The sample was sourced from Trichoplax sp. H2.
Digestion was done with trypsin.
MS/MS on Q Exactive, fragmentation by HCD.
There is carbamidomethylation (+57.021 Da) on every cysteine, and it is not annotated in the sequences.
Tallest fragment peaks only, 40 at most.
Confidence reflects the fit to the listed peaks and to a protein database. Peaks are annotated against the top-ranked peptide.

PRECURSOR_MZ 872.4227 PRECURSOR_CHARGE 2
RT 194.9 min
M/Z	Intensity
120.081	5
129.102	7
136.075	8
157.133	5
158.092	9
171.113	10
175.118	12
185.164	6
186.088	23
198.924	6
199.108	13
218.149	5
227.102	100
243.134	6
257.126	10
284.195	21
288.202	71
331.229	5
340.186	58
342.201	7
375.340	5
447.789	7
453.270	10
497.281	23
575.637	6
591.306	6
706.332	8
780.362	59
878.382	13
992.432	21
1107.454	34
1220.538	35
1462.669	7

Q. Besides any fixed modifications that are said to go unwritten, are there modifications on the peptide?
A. Negative.

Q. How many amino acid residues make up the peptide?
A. A total of 16 residues.

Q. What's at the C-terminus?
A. Arginine, symbol R.

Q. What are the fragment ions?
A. y1 +R 175.12, y2 +I 288.20, y5 +TSD 591.31, y6 +D 706.33, y8 +GD 878.38, y9 +N 992.43, y10 +D 1107.45, y11 +L 1220.54, y13 +EI 1462.67, y14++ +P 780.36, y1-NH3 158.09, a2 157.13, internal PE-CO 199.11, internal PE 227.10, internal EI 243.13, internal PEI 340.19, internal ILD 342.20, internal PEIL 453.27

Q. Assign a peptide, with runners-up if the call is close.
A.
- LAPEILDNGDDTSDIR, 0.99

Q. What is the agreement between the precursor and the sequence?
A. Compared with the calculated m/z (872.4234), the error amounts to -0.8 ppm.

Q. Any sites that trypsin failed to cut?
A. The peptide contains none.

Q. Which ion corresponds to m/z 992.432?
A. The identity of the m/z 992.432 peak is y9: the last 9 residues (NGDDTSDIR), charge 1+.

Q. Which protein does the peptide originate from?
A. Calponin-homology (CH) domain-containing protein (TRIADDRAFT_62084, B3SCS9, Trichoplax adhaerens), residues 2790 to 2805.